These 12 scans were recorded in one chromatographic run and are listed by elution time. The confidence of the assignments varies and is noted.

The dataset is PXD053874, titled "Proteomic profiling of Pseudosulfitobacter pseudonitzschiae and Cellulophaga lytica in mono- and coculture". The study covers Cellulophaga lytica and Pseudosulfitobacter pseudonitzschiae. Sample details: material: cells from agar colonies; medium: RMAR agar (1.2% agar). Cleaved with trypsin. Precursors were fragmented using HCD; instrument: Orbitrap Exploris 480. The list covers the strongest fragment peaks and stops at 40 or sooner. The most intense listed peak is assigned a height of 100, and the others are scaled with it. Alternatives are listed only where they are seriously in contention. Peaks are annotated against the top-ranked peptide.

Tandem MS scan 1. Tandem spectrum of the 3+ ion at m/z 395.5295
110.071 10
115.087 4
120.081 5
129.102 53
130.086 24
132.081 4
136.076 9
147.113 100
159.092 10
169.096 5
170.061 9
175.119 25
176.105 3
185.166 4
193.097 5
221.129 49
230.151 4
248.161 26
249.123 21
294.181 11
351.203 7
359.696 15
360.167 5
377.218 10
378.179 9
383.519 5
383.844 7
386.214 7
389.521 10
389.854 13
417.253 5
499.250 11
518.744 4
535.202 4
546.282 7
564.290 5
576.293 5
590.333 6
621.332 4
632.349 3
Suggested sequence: unknown

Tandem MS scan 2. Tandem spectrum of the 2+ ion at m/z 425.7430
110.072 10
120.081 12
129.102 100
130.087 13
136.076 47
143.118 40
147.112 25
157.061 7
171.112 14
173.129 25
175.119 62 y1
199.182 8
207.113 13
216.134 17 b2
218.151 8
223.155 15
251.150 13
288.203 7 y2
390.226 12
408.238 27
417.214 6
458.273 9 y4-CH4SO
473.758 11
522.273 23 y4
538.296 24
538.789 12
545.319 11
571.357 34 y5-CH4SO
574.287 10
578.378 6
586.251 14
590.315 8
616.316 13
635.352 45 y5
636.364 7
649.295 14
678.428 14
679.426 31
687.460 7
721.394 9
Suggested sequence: SKLSM(+15.99)LR - 55%

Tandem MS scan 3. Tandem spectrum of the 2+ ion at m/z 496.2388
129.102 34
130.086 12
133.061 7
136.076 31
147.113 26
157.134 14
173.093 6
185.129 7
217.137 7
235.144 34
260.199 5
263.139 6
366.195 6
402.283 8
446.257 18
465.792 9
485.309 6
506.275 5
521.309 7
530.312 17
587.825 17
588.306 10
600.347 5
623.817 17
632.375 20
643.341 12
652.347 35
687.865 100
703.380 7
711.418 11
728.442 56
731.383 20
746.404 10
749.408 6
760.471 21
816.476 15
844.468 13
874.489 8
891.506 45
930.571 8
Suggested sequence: not identified

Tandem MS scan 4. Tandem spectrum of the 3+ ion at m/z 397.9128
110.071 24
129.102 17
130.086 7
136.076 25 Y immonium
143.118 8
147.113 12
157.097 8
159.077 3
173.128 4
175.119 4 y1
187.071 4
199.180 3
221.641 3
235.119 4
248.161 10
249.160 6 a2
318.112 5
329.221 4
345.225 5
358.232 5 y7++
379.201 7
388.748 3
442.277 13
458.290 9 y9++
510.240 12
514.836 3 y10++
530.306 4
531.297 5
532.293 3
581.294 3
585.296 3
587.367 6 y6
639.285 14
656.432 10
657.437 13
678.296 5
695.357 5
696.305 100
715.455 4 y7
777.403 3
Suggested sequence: YISIKGGAVKR - 80%
Further peaks fit a co-eluting peptide: VGEMMTK [z=2] - y1 at 147.113, b2 at 157.097, y2 at 248.161, y3 at 379.201, y4 at 510.240, y5 at 639.285, y6 at 696.305

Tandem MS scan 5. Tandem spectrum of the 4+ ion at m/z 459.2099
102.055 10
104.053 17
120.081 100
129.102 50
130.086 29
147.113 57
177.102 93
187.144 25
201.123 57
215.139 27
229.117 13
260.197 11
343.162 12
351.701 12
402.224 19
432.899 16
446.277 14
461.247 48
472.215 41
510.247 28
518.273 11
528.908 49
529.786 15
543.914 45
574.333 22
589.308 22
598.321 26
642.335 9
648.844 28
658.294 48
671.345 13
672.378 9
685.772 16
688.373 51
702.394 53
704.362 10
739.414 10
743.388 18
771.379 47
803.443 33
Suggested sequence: no confident match

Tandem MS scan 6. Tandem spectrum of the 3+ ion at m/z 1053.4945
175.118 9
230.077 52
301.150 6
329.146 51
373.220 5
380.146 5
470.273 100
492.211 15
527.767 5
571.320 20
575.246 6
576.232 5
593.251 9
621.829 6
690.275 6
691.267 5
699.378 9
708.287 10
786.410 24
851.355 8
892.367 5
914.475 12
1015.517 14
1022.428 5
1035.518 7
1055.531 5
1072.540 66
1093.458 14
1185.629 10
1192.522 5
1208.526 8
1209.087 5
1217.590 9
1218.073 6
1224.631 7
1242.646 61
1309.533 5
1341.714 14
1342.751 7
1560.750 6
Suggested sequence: unidentified

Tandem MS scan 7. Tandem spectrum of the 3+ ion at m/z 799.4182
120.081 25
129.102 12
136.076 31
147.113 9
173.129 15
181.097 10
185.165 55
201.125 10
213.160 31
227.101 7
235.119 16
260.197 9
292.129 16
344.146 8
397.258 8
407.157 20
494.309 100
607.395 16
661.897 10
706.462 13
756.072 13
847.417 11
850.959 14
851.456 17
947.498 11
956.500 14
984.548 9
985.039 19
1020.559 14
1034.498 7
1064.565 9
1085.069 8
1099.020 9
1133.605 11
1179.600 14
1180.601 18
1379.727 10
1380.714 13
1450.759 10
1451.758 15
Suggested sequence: not identified

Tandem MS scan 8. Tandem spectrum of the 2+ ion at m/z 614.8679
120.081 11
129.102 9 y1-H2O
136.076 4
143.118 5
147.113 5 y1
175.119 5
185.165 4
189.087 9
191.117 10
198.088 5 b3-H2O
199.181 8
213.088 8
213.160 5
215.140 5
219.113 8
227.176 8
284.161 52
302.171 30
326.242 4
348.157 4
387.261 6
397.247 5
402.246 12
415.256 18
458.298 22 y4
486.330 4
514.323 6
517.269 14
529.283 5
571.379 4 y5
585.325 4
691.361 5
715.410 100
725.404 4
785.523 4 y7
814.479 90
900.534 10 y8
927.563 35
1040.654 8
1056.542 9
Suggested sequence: ASGLDTLIPTLK - 70%

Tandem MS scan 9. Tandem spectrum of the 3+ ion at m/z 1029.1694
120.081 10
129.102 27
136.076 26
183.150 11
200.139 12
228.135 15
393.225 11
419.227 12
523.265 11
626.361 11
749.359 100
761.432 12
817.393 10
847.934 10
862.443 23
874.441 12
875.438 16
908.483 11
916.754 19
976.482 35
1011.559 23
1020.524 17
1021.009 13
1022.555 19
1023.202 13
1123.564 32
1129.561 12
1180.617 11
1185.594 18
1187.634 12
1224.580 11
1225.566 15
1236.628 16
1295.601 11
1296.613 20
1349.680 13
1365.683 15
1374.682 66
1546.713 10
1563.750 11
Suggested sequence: not identified

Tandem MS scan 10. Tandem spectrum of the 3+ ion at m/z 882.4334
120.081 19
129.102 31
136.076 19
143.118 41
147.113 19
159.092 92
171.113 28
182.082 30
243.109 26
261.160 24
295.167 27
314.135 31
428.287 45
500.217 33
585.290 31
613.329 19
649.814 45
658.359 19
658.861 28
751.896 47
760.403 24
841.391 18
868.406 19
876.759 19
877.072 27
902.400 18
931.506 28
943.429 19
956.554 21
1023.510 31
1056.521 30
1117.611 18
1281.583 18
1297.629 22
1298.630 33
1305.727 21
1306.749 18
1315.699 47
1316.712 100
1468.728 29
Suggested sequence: unassigned

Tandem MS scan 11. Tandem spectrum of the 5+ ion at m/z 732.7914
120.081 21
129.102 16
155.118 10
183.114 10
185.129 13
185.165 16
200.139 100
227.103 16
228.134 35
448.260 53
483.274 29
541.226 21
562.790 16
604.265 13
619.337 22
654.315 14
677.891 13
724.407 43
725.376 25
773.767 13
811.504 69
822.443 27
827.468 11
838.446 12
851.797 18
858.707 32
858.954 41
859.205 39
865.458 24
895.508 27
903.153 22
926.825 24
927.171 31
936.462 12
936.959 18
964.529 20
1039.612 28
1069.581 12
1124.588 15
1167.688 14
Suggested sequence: no reliable match

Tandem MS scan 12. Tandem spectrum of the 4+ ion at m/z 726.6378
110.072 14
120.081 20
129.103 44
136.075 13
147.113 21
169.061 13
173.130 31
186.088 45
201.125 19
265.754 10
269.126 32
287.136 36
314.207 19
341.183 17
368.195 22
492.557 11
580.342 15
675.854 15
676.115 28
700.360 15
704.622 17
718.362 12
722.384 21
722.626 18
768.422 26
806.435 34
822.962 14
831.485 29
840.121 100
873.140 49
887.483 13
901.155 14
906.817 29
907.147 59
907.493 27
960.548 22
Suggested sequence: unknown